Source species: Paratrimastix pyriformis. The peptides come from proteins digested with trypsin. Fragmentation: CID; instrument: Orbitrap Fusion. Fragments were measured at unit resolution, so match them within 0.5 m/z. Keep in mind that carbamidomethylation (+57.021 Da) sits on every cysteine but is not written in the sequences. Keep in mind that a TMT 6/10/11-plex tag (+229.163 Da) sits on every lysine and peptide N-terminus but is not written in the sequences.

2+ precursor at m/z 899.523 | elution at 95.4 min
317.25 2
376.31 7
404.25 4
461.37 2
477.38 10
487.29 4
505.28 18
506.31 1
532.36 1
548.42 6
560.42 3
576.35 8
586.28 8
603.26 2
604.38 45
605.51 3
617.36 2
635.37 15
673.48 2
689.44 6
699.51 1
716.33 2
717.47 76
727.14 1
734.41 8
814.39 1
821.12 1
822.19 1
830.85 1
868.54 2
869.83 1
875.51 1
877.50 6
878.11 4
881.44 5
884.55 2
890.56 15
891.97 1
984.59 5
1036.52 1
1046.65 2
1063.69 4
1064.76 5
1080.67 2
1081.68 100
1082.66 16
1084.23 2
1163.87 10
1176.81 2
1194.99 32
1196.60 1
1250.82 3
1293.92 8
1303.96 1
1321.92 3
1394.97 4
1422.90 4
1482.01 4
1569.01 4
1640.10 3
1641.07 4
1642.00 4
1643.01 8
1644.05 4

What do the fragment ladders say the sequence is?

The neutral mass calculated from the precursor m/z 899.523 and charge 2+ is 1797.031 Da.

Here is the y series, read from the C-terminus and starting from water plus a proton (19.018):
y(n) 548.42: +529.40 = a gap (residues unknown)
y(n) 635.37: +86.95 = S
y(n) 734.41: +99.04 = V
y(n) 984.59: +250.18 = a gap that may be H + L/I, or S + Y (this step gives no order)
y(n) 1081.68: +97.09 = P
y(n) 1293.92: +212.24 = a gap that may be D + P, or L/I + V (this step gives no order)
y(n) 1482.01: +188.09 = a gap that may be G + M, or S + T (this step gives no order)
Beyond the last y ion, up to the whole peptide (MH+): 316.03 = S with the terminal +229.16

b series, read from the N-terminus, beginning at a proton (1.007):
b1 317.25: +316.24 = S with the terminal +229.16
b2 404.25: +87.00 = S
b3 505.28: +101.03 = T
b4 604.38: +99.10 = V
b5 717.47: +113.09 = L/I
b(n) 1163.87: +446.40 = a gap (residues unknown)
b(n) 1250.82: +86.95 = S
b(n) 1321.92: +71.10 = A
b(n) 1422.90: +100.98 = T
From the end of the b ladder to the whole peptide (MH+, less water): 357.13 = K(+229.16)

These steps get as far as SSTVLP<gap 250.18>VSATK, leaving the gaps open. Read L as L or I.

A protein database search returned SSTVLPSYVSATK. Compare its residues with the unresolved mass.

- SY: calculated 250.095, observed 250.18
Calculated mass 1797.029 Da; observed 1797.031 Da.

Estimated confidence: confident
Fragment ions:
548.42,y3
635.37,y4
734.41,y5
984.59,y7
1081.68,y8
1293.92,y10
1482.01,y12
317.25,b1
404.25,b2
505.28,b3
604.38,b4
717.47,b5
1163.87,b9
1250.82,b10
1321.92,b11
1422.90,b12
1063.69,y8-18
487.29,b3-18
586.28,b4-18
699.51,b5-18
884.55,b7-17
1046.65,b8-18
576.35,a4
689.44,a5
477.38,y2 or a3
890.56,parent-18(2+)
506.31,b3 M+1
605.51,b4 M+1
1082.66,y8 M+1